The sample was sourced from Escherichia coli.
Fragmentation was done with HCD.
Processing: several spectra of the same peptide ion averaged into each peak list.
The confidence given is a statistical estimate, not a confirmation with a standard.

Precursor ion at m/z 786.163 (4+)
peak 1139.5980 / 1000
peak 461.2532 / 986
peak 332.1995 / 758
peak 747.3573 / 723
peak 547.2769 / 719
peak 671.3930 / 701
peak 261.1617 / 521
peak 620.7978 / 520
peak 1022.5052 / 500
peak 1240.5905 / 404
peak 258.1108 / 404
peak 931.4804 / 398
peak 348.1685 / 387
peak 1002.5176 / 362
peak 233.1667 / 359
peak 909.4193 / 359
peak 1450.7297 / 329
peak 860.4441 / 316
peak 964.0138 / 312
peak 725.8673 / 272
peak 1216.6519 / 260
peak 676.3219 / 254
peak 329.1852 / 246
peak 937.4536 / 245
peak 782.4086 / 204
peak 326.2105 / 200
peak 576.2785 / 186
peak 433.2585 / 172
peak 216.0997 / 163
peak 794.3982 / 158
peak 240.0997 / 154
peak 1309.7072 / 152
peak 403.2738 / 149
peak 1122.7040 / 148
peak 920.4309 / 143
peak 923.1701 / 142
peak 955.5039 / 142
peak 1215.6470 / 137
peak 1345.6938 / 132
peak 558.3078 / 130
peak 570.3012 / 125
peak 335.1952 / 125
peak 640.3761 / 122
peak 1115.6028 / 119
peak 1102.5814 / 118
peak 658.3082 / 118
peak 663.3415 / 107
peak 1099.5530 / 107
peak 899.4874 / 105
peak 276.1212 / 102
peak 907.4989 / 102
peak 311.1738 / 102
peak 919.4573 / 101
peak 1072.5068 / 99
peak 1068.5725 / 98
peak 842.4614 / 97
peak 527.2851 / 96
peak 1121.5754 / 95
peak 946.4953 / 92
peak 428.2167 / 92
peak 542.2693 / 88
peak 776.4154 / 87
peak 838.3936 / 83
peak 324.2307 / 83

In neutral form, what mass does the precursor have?
It comes to 3140.623 Da, via (m/z − 1.00728) × 4.

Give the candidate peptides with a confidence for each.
{"SSTVAGLN(+0.98)GWKIPELNKETLAAIAEPDSTK": "confident"}

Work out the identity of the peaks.
y3 = 335.20 | y5 = 547.28 | y6 = 676.32 | y7 = 747.36 | y8 = 860.44 | y9 = 931.48 | y10 = 1002.52 | y11 = 1115.60 | y11(2+) = 558.31 | y12 = 1216.65 | y13 = 1345.69 | y18(2+) = 964.01 | y25(3+) = 899.49 | y26(3+) = 923.17 | b3 = 276.12 | b12 = 1215.65 | y6-H2O = 658.31 | y18-NH3(2+) = 955.50 | b3-H2O = 258.11 | b5-H2O = 428.22 | internal-TVAG = 329.19

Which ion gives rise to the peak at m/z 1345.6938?
mz=1345.6938; ion=y13; description=the last 13 residues (ETLAAIAEPDSTK), charge 1+

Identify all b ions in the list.
b3 and b12.

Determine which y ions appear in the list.
y3, y5, y6, y7, y8, y9, y10, y11, y12, y13, y18, y25 and y26.